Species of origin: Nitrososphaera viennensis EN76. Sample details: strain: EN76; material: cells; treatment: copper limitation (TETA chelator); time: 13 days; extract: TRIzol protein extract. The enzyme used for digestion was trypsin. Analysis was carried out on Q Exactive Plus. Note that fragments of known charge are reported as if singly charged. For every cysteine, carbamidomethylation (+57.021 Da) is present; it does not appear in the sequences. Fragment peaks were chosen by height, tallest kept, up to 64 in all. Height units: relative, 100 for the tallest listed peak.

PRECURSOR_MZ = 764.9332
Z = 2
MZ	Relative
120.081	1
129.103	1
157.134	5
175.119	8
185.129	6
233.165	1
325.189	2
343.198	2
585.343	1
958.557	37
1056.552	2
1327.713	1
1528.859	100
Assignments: a2+ at 157.13, y1+ at 175.12, b2+ at 185.13, b4-H2O+ at 325.19, b4+ at 343.20, y5-NH3+ at 585.34, y8+ at 958.56, y9-NH3+ at 1056.55, y12-NH3+ at 1327.71, p+ at 1528.86
Proposed peptide: ALASLDGWITGLRR
Certainty: 0.90
Theoretical neutral mass: 1527.8522 Da
Intensity explained: 98%
Bonds covered: 4 of 13
Protein's organism: Nitrososphaera viennensis